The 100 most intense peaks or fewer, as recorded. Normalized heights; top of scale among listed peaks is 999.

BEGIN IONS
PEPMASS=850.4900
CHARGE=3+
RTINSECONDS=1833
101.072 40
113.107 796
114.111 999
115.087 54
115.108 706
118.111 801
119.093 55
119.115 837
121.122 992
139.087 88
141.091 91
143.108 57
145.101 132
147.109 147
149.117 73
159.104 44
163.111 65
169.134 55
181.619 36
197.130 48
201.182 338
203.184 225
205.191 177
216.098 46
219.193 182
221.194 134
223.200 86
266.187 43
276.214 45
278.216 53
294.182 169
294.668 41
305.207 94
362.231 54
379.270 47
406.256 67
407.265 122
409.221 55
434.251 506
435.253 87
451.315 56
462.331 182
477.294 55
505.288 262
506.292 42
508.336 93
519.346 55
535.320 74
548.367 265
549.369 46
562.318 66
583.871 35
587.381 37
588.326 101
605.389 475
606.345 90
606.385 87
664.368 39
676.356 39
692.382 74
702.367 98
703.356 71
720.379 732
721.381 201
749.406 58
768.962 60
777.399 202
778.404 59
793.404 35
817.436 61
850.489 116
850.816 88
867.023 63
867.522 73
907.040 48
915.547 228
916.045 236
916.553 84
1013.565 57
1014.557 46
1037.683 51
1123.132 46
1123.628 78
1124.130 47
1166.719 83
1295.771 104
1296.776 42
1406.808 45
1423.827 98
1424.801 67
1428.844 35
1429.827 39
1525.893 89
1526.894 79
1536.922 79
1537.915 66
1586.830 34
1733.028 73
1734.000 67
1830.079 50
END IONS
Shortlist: unidentified
Measured neutral mass: 2548.448 Da

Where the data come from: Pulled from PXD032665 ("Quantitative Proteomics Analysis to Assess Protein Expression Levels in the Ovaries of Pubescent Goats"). In terms of species, the sample is from Capra hircus. The sample: strain: Anhui white goat; material: ovary; itraq mix: prepubertal and pubertal ovaries. Enzyme: trypsin. Source instrument: Q Exactive HF.